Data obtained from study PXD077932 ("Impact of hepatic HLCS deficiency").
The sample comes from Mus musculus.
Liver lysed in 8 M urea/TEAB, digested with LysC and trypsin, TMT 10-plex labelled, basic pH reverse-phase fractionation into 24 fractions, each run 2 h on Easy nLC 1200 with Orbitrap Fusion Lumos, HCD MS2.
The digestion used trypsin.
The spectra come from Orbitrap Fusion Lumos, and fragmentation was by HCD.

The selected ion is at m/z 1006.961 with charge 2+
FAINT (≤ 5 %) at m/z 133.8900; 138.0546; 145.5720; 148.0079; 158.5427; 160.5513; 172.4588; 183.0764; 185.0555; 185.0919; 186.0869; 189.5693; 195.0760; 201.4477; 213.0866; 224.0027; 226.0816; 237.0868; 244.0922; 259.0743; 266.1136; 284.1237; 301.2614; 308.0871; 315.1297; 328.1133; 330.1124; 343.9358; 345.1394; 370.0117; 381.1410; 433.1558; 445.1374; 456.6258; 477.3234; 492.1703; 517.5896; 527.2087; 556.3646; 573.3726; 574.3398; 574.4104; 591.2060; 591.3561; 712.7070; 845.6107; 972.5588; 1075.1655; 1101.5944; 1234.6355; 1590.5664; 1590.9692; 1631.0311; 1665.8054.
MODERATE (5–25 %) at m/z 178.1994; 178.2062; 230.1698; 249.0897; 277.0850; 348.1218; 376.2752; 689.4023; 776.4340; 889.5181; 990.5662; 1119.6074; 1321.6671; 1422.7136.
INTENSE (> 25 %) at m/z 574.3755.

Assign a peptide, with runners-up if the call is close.
M(ox)EANETSDETISDPTK(tmt) (near certain)

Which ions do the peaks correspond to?
186.0869 is int(AN), 213.0866 is b2-CH4SO+, 226.0816 is int(NE-H2O), 230.1698 is whole tag, 244.0922 is int(NE), 249.0897 is a2+, 259.0743 is b2-H2O+, 277.0850 is b2+, 284.1237 is b3-CH4SO+, 315.1297 is int(EAN), 330.1124 is b3-H2O+, 345.1394 is int(NET), 348.1218 is b3+, 376.2752 is y1+, 433.1558 is int(ETSD), 445.1374 is b4-NH3+, 477.3234 is y2+, 527.2087 is b5-CH4SO+, 556.3646 is y3-H2O+, 574.3755 is y3+, 591.2060 is b5+, 689.4023 is y4+, 776.4340 is y5+, 889.5181 is y6+, 972.5588 is y7-H2O+, 990.5662 is y7+, 1101.5944 is y8-H2O+, 1119.6074 is y8+, 1234.6355 is y9+, 1321.6671 is y10+, 1422.7136 is y11+, 1665.8054 is y13+

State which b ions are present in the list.
b2, b3 and b5.

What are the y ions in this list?
y1, y2, y3, y4, y5, y6, y7, y8, y9, y10, y11 and y13.

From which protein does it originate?
Zinc finger CCCH domain-containing protein 11A (Zc3h11a, Q6NZF1), residues 515 to 530.